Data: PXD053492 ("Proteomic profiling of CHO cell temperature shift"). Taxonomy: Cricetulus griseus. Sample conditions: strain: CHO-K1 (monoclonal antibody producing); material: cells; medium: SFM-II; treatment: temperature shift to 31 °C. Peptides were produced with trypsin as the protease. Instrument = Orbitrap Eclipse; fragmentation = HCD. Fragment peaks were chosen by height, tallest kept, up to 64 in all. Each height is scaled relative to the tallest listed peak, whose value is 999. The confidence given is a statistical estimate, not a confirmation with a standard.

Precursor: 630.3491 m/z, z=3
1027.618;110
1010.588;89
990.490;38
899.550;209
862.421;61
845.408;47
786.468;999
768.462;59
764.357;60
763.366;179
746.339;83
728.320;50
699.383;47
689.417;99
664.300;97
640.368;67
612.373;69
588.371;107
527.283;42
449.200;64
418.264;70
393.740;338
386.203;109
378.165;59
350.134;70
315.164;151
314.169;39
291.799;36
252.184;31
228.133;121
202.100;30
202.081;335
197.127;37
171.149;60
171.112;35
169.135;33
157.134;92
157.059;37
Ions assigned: 171.112 = internal GL; 202.081 = b2; 228.133 = internal NL; 314.169 = internal DVV; 315.164 = b3; 350.134 = internal AYD; 378.165 = internal YDV; 386.203 = b4; 393.740 = y8^2; 418.264 = y4; 449.200 = internal AYDV; 527.283 = internal PTGLTG; 588.371 = y6; 664.300 = b6; 689.417 = y7; 746.339 = b7-17; 763.366 = b7; 768.462 = y8-18; 786.468 = y8; 845.408 = b8-17; 862.421 = b8; 899.550 = y9; 990.490 = b9; 1010.588 = y10-17; 1027.618 = y10
Top hit: SNLAYDVVQLPTGLTGIK, tentative; or SNIAYDVVQLPTGLTGIK, tentative
Neutral mass: 1888.025 Da